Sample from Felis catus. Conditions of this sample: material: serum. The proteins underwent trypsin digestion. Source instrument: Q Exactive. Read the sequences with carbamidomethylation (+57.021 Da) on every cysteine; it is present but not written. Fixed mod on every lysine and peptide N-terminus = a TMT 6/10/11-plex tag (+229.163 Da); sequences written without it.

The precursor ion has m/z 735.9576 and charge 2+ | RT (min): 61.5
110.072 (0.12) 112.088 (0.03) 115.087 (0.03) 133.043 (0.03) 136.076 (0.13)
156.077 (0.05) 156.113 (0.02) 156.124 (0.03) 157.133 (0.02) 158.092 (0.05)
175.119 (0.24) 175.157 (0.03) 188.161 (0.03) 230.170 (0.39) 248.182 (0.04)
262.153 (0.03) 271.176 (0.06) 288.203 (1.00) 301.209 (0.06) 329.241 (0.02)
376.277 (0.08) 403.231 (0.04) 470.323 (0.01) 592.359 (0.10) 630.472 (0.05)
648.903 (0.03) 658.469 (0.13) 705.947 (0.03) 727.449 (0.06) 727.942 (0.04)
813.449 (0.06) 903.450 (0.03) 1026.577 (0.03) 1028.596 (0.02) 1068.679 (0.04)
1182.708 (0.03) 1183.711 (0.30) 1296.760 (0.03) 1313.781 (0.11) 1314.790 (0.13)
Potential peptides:
  AKPALEDLR (confidence 99%)
Elemental formula: C60[13C]8H117N15[15N]2O18; Theoretical neutral mass: 1469.8972 Da; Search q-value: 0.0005; Protein match: Apolipoprotein A-I (APOA1, A0ABI7YH13); Protein positions: 280-288; Species: Felis catus; Measured neutral mass: 1469.901 Da
Peaks accounted for: 112.088 -> immonium R-NH3; 158.092 -> y1-NH3; 175.119 -> y1; 230.170 -> whole tag; 271.176 -> y2-NH3; 288.203 -> y2; 301.209 -> b1; 403.231 -> y3; 470.323 -> b5(2+); 592.359 -> b7(2+); 630.472 -> a2; 648.903 -> b8(2+); 658.469 -> b2; 727.449 -> prec-NH3(2+); 813.449 -> y7; 1068.679 -> b6; 1183.711 -> b7